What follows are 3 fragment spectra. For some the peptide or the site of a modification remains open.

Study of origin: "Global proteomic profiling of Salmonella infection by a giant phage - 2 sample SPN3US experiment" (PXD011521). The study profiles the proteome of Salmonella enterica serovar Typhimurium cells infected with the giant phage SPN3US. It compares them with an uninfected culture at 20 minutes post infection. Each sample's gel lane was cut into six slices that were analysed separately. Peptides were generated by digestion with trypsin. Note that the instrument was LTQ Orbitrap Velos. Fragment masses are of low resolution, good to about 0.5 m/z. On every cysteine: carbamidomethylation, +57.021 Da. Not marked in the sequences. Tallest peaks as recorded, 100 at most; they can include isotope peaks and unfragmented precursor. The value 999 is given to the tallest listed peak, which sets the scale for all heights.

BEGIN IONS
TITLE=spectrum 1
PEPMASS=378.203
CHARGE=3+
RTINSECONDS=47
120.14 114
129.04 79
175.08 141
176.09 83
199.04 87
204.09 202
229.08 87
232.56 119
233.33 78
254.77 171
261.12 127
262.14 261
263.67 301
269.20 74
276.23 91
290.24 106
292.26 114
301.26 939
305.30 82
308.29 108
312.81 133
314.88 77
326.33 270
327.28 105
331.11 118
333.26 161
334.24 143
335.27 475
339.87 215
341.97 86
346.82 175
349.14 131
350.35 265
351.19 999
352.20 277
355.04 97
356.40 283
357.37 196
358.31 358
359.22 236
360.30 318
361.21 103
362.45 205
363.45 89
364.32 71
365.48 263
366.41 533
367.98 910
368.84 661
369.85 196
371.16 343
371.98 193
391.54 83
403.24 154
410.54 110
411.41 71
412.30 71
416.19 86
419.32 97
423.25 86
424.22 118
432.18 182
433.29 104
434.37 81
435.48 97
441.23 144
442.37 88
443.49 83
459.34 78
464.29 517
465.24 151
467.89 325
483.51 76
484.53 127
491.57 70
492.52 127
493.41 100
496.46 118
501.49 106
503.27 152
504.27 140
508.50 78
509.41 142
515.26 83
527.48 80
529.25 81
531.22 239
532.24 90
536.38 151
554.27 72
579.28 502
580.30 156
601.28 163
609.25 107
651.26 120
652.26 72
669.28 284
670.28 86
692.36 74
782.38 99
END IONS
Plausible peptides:
1. [Delta:H(2)C(2)]-DGNKLDLFGK (75%)
Fragment ions:
- imm. F, 120.14
- y1-H2O, 129.04
- b2, 199.04
- y2, 204.09
- y5^2+, 290.24
- b6^2+, 335.27
- y6^2+, 346.82
- y3, 351.19
- y3 M+1, 352.20
- b4, 441.23
- y4, 464.29
- y8^2+, 467.89
- y9^2+, 496.46
- b5, 554.27
- y5, 579.28
- y5 M+1, 580.30
- b6, 669.28
- b6 M+1, 670.28
- y6, 692.36
- b7, 782.38

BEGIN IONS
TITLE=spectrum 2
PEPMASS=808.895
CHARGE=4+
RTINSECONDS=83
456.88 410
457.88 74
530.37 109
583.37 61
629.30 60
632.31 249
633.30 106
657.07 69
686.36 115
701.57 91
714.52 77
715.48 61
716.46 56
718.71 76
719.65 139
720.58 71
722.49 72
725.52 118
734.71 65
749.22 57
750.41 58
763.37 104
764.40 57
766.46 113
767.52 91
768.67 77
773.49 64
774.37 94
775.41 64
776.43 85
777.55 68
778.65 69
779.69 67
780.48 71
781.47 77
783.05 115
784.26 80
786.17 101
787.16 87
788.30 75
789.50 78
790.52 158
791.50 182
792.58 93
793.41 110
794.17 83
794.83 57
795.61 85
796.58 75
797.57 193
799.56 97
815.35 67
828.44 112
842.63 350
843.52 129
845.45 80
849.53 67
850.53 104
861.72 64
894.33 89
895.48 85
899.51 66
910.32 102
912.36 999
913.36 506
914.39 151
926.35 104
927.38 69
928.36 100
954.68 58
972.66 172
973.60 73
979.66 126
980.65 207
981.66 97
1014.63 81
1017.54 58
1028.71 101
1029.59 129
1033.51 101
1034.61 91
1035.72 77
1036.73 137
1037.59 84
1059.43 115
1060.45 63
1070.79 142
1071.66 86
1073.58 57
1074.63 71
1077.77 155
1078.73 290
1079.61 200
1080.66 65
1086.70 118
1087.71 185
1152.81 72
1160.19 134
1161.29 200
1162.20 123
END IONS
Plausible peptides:
1. DRFNVPVADADLEKLP[Oxidation]YITFPEGSEEHK (35%)
2. DRFNVPVADADIEKLP[Oxidation]YITFPEGSEEHK (35%)
Mass alone cannot separate the I and L versions.
Fragment ions for the leading candidate:
- y8^2+, 456.88
- y5, 629.30
- b5, 632.31
- b5 M+1, 633.30
- y6, 686.36
- b14^2+, 786.17
- y7, 815.35
- b7, 828.44
- b15^2+, 842.63
- y8-H2O, 894.33
- b8, 899.51
- y8, 912.36
- y8 M+1, 913.36
- b17^2+, 980.65
- y9, 1059.43
- y9 M+1, 1060.45
- y18^2+, 1074.63
- b19^2+, 1087.71
- b20^2+, 1161.29

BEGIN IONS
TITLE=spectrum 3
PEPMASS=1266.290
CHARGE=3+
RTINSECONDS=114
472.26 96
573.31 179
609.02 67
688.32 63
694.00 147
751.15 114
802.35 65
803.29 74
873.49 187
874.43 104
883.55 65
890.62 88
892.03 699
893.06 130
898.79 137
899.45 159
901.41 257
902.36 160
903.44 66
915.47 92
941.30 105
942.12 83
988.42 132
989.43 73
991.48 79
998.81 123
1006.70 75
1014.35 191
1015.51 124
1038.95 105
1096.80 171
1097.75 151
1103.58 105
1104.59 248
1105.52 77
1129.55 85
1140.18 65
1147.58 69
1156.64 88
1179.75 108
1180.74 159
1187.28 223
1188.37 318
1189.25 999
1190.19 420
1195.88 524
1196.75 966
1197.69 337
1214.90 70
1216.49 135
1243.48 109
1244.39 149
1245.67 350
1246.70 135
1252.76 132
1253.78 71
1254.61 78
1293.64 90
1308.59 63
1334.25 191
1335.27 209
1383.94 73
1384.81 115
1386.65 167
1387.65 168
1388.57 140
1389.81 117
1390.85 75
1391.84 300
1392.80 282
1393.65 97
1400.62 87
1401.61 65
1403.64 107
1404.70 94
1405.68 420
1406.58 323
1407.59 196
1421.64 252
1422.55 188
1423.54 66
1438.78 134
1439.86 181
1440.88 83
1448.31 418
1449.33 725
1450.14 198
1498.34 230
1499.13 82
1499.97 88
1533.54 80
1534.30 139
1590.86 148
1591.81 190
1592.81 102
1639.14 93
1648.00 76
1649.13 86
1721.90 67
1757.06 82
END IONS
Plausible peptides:
1. GVQAM[Oxidation]LDAVIDYLPSPVDVP[Oxidation]AINGILDDGKDTPAER (55%)
2. GVQAM[Oxidation]LDAVIDYLP[Oxidation]SPVDVPAINGILDDGKDTPAER (10%)
3. GVQAM[Oxidation]LDAVIDYLPSP[Oxidation]VDVPAINGILDDGKDTPAER (5%)
Too few site-determining ions to place the modification firmly.
Fragment ions for the leading candidate:
- y4, 472.26
- y5, 573.31
- y11^2+, 609.02
- y6, 688.32
- y13^2+, 694.00
- b8, 802.35
- y8, 873.49
- y8 M+1, 874.43
- b9-H2O, 883.55
- y17^2+, 899.45
- b9, 901.41
- b9 M+1, 902.36
- y9, 988.42
- y9 M+1, 989.43
- b19-H2O^2+, 991.48
- y19^2+, 1006.70
- b10, 1014.35
- b10 M+1, 1015.51
- y10, 1103.58
- y21^2+, 1104.59
- b11, 1129.55
- b22-H2O^2+, 1140.18
- y23^2+, 1196.75
- y11, 1216.49
- y13, 1386.65
- b13-H2O, 1387.65
- b13-H2O M+1, 1388.57
- y26^2+, 1391.84
- b13, 1405.68
- b13 M+1, 1406.58
- y28^2+, 1498.34
- y31^2+, 1648.00
- y33^2+, 1757.06